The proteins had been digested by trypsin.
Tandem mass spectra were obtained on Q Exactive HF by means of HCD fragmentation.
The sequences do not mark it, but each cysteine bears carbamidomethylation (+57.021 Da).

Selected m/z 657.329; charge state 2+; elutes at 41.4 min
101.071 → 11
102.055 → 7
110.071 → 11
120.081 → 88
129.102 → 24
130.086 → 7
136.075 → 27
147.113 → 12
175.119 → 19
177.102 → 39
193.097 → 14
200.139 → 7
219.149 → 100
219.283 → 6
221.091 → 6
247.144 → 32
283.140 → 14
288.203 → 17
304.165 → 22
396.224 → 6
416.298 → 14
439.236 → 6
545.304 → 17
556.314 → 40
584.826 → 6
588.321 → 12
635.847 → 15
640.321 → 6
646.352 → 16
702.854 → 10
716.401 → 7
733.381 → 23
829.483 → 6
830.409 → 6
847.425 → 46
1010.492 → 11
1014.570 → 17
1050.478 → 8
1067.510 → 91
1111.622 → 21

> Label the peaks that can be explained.
mz,ion
102.055,imm. E
120.081,imm. F
136.075,imm. Y
175.119,y1
193.097,internal-GY-CO
219.149,a2
221.091,internal-GY
247.144,b2
288.203,y2
304.165,b3
545.304,y5
646.352,y6
733.381,y7
847.425,y8
1010.492,y9
1050.478,y10-NH3
1067.510,y10

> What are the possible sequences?
- FVGYNSTGAELR [0.99]

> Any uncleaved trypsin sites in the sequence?
No.

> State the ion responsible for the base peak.
m/z 219.149 = a2; the first 2 residues (FV), charge 1+, minus CO.